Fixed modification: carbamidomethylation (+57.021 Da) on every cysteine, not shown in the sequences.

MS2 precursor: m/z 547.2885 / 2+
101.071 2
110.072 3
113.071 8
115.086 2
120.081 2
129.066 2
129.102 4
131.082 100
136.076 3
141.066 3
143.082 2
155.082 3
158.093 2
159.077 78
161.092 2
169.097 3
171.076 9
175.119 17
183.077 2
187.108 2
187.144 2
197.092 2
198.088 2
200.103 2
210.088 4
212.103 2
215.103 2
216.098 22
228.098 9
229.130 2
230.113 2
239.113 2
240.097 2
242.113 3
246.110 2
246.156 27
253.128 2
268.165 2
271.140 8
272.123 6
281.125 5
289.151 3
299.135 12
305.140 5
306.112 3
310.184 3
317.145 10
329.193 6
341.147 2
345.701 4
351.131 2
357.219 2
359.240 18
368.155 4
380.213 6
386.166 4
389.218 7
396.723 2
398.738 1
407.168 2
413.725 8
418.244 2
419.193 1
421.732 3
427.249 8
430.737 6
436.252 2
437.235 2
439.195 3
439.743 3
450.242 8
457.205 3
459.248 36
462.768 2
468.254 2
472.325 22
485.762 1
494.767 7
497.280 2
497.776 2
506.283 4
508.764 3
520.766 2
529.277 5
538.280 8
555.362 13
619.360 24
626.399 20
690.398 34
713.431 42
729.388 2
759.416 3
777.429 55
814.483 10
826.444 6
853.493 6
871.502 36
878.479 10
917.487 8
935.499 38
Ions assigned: 175.12 -> y1 +R | 246.16 -> y2 +A | 359.24 -> y3 +L | 472.33 -> y4 +L | 619.36 -> y5 +M(ox) | 310.18 -> y5 2+ | 690.40 -> y6 +A | 345.70 -> y6 2+ | 777.43 -> y7 +S | 389.22 -> y7 2+ | 878.48 -> y8 +T | 439.74 -> y8 2+ | 935.50 -> y9 +G | 468.25 -> y9 2+ | 159.08 -> b2 +SA | 216.10 -> b3 +G | 317.15 -> b4 +T | 158.09 -> y1-NH3 | 229.13 -> y2-NH3 | 555.36 -> y5-CH4SO | 626.40 -> y6-CH4SO | 713.43 -> y7-CH4SO | 759.42 -> y7-H2O | 357.22 -> y7-CH4SO 2+ | 380.21 -> y7-H2O 2+ | 814.48 -> y8-CH4SO | 430.74 -> y8-H2O 2+ | 871.50 -> y9-CH4SO | 917.49 -> y9-H2O | 436.25 -> y9-CH4SO 2+ | 459.25 -> y9-H2O 2+ | 494.77 -> y10-H2O 2+ | 141.07 -> b2-H2O | 198.09 -> b3-H2O | 299.14 -> b4-H2O | 386.17 -> b5-H2O | 457.21 -> b6-H2O | 131.08 -> a2 | 289.15 -> a4 | 538.28 -> prec-H2O 2+ | 101.07 -> int(AG-CO) | 129.07 -> int(AG) | 212.10 -> int(AGT-H2O) | 228.10 -> int(GTS-H2O) | 230.11 -> int(AGT) | 246.11 -> int(GTS) | 306.11 -> int(SAM(ox)) | 419.19 -> int(SAM(ox)L)
Interpretation: SAGTSAM(ox)LLAR
Confidence in the match: almost certain, 99%
Competing matches: n/a
Elemental formula: C44H80N14O16S
Monoisotopic mass: 1092.5597 Da
Mass error: +2.5 ppm
Bonds covered: 9 of 10
Precursor neutral mass: 1092.562 Da

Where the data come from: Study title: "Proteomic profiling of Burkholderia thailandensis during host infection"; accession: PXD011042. Species listed for the study: Homo sapiens and Burkholderia thailandensis. Experimental condition: extract: total lysate (input); fraction: gel band 9. Digestion: trypsin. MS used: Q Exactive.